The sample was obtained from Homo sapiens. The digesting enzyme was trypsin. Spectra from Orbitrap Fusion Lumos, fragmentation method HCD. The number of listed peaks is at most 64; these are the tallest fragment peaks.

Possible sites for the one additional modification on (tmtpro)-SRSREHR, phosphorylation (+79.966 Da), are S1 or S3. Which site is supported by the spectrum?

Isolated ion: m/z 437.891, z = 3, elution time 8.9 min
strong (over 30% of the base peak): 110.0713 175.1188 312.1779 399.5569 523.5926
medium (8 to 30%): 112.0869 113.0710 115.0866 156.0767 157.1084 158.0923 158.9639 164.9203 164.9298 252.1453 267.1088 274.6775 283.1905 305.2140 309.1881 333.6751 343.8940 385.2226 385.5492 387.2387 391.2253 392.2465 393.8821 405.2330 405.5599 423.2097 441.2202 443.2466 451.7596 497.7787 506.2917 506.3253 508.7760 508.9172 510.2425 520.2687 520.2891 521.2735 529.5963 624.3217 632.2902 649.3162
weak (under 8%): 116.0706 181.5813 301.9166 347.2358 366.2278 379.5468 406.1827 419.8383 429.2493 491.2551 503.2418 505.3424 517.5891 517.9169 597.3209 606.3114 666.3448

The peptide is (tmtpro)-SRS(ph)REHR; the site is S3. b2 2+ at 274.6775 and b1 at 392.2465 will fit S3 but will not fit S1.

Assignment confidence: confident, 99%
Annotation: [(175.12, "y1"), (312.18, "y2"), (441.22, "y3"), (597.32, "y4"), (392.25, "b1"), (274.68, "b2 2+"), (157.11, "y1-H2O"), (158.09, "y1-NH3"), (423.21, "y3-H2O"), (666.34, "y5-H3PO4"), (333.68, "y5-H3PO4 2+"), (309.19, "b3-H3PO4 2+"), (387.24, "b4-H3PO4 2+"), (451.76, "b5-H3PO4 2+"), (520.29, "b6-H3PO4 2+"), (405.23, "precursor-H3PO4 3+"), (110.07, "H immonium"), (112.09, "R-NH3 immonium"), (305.21, "tag ion")]